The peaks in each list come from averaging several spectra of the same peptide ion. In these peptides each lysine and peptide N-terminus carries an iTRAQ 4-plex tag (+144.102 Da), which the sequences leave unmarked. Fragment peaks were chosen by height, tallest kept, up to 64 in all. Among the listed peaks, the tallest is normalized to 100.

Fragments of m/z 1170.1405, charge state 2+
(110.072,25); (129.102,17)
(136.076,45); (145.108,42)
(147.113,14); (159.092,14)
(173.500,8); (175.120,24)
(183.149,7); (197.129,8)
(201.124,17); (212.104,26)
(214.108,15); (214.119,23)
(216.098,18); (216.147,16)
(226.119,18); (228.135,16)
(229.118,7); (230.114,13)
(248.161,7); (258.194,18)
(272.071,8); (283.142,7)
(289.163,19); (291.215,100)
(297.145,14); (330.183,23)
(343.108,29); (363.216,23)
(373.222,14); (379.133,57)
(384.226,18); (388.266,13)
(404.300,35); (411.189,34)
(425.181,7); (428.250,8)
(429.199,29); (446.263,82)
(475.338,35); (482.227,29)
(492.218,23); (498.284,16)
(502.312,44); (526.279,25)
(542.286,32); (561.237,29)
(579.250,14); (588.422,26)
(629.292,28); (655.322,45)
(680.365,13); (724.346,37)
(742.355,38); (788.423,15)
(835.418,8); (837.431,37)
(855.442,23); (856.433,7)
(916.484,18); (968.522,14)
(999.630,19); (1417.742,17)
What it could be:
1. AFYESLLEENPNSIIAIK: confident
Monoisotopic mass: 2338.2664 Da
Bond coverage: 12 of 17
Fragment annotation: 291.215 is y1, 136.076 is imm(Y), 655.322 is b4, 145.108 is whole tag, 742.355 is b5, 837.431 is b6-18, 724.346 is b5-18, 475.338 is y3, 404.300 is y2, 588.422 is y4, 526.279 is b3, 855.442 is b6, 363.216 is b2, 999.630 is y8, 216.147 is b1, 498.284 is a3, 968.522 is b7, 428.250 is internal NSII, 856.433 is b6 isotope

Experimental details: Taxonomy: Plasmodium falciparum. Fragmented using HCD.